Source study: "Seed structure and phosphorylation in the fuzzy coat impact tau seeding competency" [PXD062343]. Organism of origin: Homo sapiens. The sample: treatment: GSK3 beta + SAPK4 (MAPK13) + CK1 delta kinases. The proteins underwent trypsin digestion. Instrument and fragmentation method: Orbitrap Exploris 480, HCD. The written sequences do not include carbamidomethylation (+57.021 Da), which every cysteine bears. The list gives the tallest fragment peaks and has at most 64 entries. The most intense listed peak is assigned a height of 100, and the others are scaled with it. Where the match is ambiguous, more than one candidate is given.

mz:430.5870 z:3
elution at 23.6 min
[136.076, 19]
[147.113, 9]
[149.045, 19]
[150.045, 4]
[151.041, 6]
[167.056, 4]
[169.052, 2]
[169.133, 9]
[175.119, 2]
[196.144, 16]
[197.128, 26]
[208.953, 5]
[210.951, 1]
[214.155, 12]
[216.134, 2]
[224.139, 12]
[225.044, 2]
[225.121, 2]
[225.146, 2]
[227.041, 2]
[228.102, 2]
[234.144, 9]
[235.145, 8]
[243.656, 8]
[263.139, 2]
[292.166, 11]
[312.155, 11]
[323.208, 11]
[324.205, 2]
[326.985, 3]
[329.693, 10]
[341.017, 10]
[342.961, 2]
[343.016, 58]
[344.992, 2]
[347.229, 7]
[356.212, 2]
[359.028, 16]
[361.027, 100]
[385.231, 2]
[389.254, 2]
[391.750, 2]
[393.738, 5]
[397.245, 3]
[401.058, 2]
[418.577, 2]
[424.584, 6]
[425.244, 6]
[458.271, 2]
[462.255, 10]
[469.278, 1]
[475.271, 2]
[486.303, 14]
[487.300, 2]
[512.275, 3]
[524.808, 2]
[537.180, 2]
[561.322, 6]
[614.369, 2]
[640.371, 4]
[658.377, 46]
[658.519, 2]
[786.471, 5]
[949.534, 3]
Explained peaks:
y(1)	147.113
y(2)	234.144
y(3)	347.229
y(4)	462.255
y(5)	561.322
y(6)	658.377
y(6)²⁺	329.693
y(7)	786.471
y(7)²⁺	393.738
y(8)	949.534
y(8)²⁺	475.271
y(9)²⁺	524.808
y(2)-H2O	216.134
y(6)-H2O	640.371
b(2)-H2O	224.139
b(2)-NH3	225.121
b(3)-H2O	323.208
b(5)-H2O	614.369
b(6)-H2O²⁺	356.212
a(2)	214.155
precursor-H2O³⁺	424.584
internal PVD	312.155
internal PVDLS	512.275
immonium Y	136.076
Peptide call: QIVYKPVDLSK
Confidence: near certain
Modified residues: none
Chemical formula: C60H100N14O17
Calculated monoisotopic mass: 1288.7391 Da
Mass error: +0.1 ppm
Cleavages seen: 9 of 10
Protein: Microtubule-associated protein tau (MAPT, P10636)
Protein's organism: Homo sapiens
Termini: one end was not made by the enzyme